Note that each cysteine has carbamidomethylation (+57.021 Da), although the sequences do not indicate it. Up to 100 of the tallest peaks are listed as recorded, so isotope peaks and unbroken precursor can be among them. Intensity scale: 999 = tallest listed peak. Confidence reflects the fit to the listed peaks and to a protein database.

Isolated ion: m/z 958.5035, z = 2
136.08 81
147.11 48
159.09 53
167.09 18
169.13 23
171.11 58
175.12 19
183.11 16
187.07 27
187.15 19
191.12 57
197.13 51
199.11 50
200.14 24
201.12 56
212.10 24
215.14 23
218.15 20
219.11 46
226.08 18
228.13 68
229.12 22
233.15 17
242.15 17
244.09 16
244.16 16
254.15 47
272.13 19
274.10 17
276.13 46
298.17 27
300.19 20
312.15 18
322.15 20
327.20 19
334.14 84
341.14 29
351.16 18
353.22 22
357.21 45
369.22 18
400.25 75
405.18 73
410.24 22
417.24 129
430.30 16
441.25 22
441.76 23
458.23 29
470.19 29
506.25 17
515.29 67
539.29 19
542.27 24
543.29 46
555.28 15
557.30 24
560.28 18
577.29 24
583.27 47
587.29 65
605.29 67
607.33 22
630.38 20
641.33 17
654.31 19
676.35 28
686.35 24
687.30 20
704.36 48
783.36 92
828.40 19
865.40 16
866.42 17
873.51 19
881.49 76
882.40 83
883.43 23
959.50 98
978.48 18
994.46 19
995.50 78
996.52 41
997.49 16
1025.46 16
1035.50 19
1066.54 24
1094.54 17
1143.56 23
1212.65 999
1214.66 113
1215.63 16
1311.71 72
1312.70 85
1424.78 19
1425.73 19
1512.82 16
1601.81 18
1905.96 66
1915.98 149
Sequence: AFGESLVPNEELAEVIAK (0.99)
Modified residues: none
Chemical formula: C86H138N20O29
Precursor mass error: -0.7 ppm
Intensity explained: 42%
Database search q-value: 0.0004
Protein match: FAD synthase (NEMVEDRAFT_v1g204022, A7RYI4)
Precursor neutral mass: 1914.992 Da
Order taken from the database: A1-F2, P8-L12, A13-E14, V15-I16
Peak annotations: 147.11 y1 +K; 218.15 y2 +A; 430.30 y4 +VI; 630.38 y6 +AE; 1212.65 y11; 1311.71 y12 +V; 1424.78 y13 +L; 219.11 b2 +AF; 276.13 b3 +G; 405.18 b4 +E; 605.29 b6 +SL; 704.36 b7 +V; 200.14 y2-H2O; 201.12 y2-NH3; 587.29 b6-H2O; 686.35 b7-H2O; 191.12 a2; 577.29 a6; 274.10 internal GES; 300.19 internal SLV; 334.14 internal FGE; 341.14 internal PNE; 470.19 internal PNEE; 583.27 internal PNEEL

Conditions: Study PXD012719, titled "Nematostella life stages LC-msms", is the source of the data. The sample under study is from Nematostella vectensis. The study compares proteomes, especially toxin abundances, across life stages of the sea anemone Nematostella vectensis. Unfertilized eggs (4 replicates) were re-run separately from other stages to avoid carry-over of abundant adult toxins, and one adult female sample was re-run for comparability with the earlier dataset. Protein digestion was performed with trypsin. Spectra from Q Exactive. Peaks come from MaxQuant's processed lists, in which most multiply charged fragments are given as 1+.